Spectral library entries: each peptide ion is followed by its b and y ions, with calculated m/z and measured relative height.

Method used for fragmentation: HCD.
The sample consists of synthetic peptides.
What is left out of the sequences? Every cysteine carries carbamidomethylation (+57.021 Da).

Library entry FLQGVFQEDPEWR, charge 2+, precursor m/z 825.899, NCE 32
175.119 10 y1
261.160 11 b2
361.198 12 y2
389.218 7 b3
446.240 9 b4
490.241 2 y3
545.308 3 b5
553.749 1 y8^2+
587.294 100 y4
702.321 11 y5
831.363 14 y6
959.422 16 y7
1106.490 57 y8
1205.559 8 y9
1262.580 30 y10
1390.639 7 y11

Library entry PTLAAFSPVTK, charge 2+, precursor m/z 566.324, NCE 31
147.113 14 y1
199.108 75 b2
248.160 26 y2
266.160 2 y5^2+
312.192 30 b3
347.229 3 y3
383.229 24 b4
444.282 60 y4
454.266 10 b5
467.274 2 y9^2+
531.314 31 y5
601.334 4 b6
678.382 50 y6
688.366 5 b7
749.419 73 y7
785.419 3 b8
820.456 100 y8
884.488 3 b9
933.540 79 y9
985.535 1 b10
1034.588 40 y10

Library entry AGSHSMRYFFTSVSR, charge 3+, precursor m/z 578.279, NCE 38
129.066 11 b2
175.119 37 y1
216.098 1 b3
262.151 6 y2
353.157 3 b4
361.219 7 y3
364.169 10 b7^2+
440.189 1 b5
445.701 3 b8^2+
448.251 25 y4
549.299 33 y5
581.804 5 y9^2+
647.324 20 y10^2+
690.840 100 y11^2+
696.367 30 y6
727.330 3 b7
759.370 19 y12^2+
802.886 5 y13^2+
831.396 14 y14^2+
843.436 13 y7
1006.499 13 y8

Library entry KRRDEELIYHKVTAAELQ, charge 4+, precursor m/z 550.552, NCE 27
147.076 13 y1
260.160 2 y2
278.669 3 b4^2+
343.191 1 b5^2+
407.712 1 b6^2+
490.272 1 b11^3+
520.796 2 b8^2+
523.295 2 b12^3+
556.978 2 b13^3+
580.657 4 b14^3+
602.328 2 b9^2+
604.336 16 b15^3+
647.350 100 b16^3+
670.857 6 b10^2+
685.044 67 b17^3+
685.374 80 b5
691.036 3 y17^3+
734.905 1 b11^2+
784.439 2 b12^2+
970.521 2 b16^2+

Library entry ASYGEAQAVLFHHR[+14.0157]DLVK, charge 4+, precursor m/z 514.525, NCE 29
147.113 5 y1
159.076 28 b2
246.181 1 y2
322.140 2 b3
359.265 5 y3
379.161 2 b4
393.565 4 y9^3+
426.587 2 y10^3+
450.266 1 y11^3+
459.767 12 y7^2+
492.953 2 y12^3+
508.204 4 b5
516.632 2 y13^3+
533.301 24 y8^2+
578.653 4 y15^3+
579.241 4 b6
589.843 56 y9^2+
633.008 10 y16^3+
639.378 51 y10^2+
644.409 2 y5
674.896 100 y11^2+
738.925 29 y12^2+
774.444 55 y13^2+
778.337 2 b8
781.468 8 y6
838.965 16 y14^2+
867.476 76 y15^2+
918.527 5 y7
1065.595 4 y8
1178.679 2 y9

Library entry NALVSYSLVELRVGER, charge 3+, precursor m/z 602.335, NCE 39
175.119 45 y1
181.095 1 y3^2+
186.087 49 b2
299.171 54 b3
304.162 2 y2
308.680 1 y5^2+
361.183 7 y3
365.222 23 y6^2+
398.240 2 b4
429.743 3 y7^2+
460.251 13 y4
479.277 5 y8^2+
535.819 6 y9^2+
579.336 21 y10^2+
616.353 2 y5
660.867 22 y11^2+
704.383 100 y12^2+
729.437 5 y6
753.917 73 y13^2+
810.459 28 y14^2+
815.944 2 b15^2+
845.978 3 y15^2+
858.479 3 y7
957.548 3 y8
1157.664 3 y10

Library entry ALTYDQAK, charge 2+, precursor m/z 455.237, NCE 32
147.113 10 y1
185.128 32 b2
218.150 12 y2
286.176 5 b3
312.653 1 y5^2+
346.208 15 y3
363.177 3 y6^2+
461.235 38 y4
624.299 39 y5
725.346 100 y6
838.430 4 y7

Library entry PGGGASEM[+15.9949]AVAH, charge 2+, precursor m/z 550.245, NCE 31
155.081 22 b2
156.077 100 y1
212.103 13 b3
227.114 45 y2
269.124 12 b4
326.182 6 y3
340.162 21 b5
397.219 6 y4
427.194 3 b6
501.719 5 y11^2+
544.255 5 y5
556.236 5 b7
673.297 8 y6
703.272 5 b8
760.329 19 y7
774.309 10 b9
831.367 6 y8
873.377 18 b10
888.388 6 y9
944.414 19 b11
945.409 23 y10
1002.431 42 y11

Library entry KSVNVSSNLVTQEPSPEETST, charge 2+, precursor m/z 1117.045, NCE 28
528.314 21 b5
615.346 5 b6
663.283 75 y6
702.378 6 b7
750.315 8 y7
816.421 5 b8
847.368 100 y8
929.505 22 b9
963.476 6 b18^2+
976.411 20 y9
1028.573 57 b10
1104.469 7 y10
1129.621 13 b11
1205.517 17 y11
1257.680 17 b12
1386.722 32 b13
1570.807 5 b15

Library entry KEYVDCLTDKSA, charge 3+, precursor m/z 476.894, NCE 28
177.087 3 y2
258.145 5 b2
261.132 12 y5^2+
305.182 16 y3
317.674 3 y6^2+
318.155 9 b5^2+
397.689 5 y7^2+
398.171 6 b6^2+
420.209 24 y4
421.208 16 b3
505.237 5 b8^2+
520.277 20 b4
521.257 100 y5
634.341 21 y6
635.304 36 b5
794.371 2 y7
795.334 49 b6
908.418 6 b7
909.398 3 y8

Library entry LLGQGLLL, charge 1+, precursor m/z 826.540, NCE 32
227.175 61 b2
245.186 17 y2
284.197 100 b3
412.255 39 b4
469.277 80 b5
582.361 67 b6
600.372 9 y6
695.445 16 b7